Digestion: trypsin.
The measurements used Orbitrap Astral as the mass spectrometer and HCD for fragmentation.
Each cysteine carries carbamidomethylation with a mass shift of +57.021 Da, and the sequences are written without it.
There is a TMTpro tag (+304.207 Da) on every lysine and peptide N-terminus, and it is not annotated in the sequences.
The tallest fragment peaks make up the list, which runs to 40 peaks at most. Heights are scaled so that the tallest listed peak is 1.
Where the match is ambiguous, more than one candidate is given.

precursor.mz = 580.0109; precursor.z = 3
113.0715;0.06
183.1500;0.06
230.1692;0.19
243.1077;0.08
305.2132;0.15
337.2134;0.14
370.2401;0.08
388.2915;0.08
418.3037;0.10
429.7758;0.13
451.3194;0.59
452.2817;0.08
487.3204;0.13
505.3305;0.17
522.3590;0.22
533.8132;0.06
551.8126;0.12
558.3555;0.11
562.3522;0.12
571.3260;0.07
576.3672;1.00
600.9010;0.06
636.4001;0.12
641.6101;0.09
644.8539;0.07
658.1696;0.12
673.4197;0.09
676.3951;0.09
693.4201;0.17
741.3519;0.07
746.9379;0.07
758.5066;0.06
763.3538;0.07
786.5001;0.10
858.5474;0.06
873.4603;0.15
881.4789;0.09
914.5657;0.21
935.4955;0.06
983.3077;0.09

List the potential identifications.
#1 LSAPLAGMGNAK (99%)

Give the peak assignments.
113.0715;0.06 [none]
183.1500;0.06 [none]
230.1692;0.19 [none]
243.1077;0.08 [int GNA]
305.2132;0.15 [cleaved tag]
337.2134;0.14 [none]
370.2401;0.08 [none]
388.2915;0.08 [none]
418.3037;0.10 [none]
429.7758;0.13 [none]
451.3194;0.59 [y1]
452.2817;0.08 [none]
487.3204;0.13 [b2-H2O]
505.3305;0.17 [b2]
522.3590;0.22 [y2]
533.8132;0.06 [none]
551.8126;0.12 [none]
558.3555;0.11 [b3-H2O]
562.3522;0.12 [none]
571.3260;0.07 [none]
576.3672;1.00 [b3]
600.9010;0.06 [none]
636.4001;0.12 [y3]
641.6101;0.09 [none]
644.8539;0.07 [none]
658.1696;0.12 [none]
673.4197;0.09 [b4]
676.3951;0.09 [y4-NH3]
693.4201;0.17 [y4]
741.3519;0.07 [none]
746.9379;0.07 [none]
758.5066;0.06 [a5]
763.3538;0.07 [none]
786.5001;0.10 [b5]
858.5474;0.06 [none]
873.4603;0.15 [none]
881.4789;0.09 [y6]
914.5657;0.21 [b7]
935.4955;0.06 [y7-NH3]
983.3077;0.09 [none]

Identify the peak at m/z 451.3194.
Peak m/z 451.3194 -> y1: the last residue (K), charge 1+.

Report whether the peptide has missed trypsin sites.
None present.